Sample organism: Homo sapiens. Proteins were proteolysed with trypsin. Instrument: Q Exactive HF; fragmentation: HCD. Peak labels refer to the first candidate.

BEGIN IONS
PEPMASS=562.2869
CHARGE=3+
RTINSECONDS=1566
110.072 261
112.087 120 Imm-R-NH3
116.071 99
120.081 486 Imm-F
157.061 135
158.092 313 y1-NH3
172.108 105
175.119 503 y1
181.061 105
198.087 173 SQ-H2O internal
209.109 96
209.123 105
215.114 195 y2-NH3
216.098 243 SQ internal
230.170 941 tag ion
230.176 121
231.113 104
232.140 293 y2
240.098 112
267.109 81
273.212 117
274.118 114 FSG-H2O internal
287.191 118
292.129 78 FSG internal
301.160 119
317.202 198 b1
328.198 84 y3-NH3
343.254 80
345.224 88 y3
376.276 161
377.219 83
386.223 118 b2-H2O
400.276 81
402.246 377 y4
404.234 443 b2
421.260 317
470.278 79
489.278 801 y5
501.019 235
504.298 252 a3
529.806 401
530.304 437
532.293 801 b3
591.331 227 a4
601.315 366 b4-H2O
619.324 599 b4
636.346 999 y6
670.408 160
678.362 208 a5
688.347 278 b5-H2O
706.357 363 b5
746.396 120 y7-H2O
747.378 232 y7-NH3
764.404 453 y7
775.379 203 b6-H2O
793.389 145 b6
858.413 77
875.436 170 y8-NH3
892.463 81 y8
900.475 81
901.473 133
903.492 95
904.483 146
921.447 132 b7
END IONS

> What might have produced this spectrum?
(tmt)-SSQSSSQQFSGIGR - 99%